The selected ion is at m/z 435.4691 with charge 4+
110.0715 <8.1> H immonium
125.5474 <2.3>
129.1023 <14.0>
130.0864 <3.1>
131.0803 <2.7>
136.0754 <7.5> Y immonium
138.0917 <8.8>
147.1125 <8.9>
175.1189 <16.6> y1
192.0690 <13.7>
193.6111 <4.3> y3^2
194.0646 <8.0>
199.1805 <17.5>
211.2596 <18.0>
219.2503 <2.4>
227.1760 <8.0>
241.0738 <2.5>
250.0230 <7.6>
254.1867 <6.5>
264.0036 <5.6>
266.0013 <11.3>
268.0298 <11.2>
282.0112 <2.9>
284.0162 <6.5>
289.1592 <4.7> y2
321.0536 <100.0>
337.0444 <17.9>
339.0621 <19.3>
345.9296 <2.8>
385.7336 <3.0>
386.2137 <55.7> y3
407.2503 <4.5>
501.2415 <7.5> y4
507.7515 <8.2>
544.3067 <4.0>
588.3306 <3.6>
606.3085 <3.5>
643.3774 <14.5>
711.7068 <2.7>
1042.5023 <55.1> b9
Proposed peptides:
- YHRRPGSMGPVDPNR: 0.90
Elemental formula: C73H115N27O21S
Precursor mass error: -0.5 ppm
Intensity explained: 32%
From protein: Large ribosomal subunit protein uL3 (rplC, P42920)
Residues: 139-153
Organism: Bacillus subtilis
Precursor neutral mass: 1737.847 Da
Order taken from the database: Y1-G9, P10-V11

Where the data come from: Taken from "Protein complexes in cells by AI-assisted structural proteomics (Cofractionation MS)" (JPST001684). Organism: Bacillus subtilis subsp. subtilis str. 168. Recorded for this sample: strain: 168. Proteins were proteolysed with trypsin. For these measurements the instrument was Q Exactive.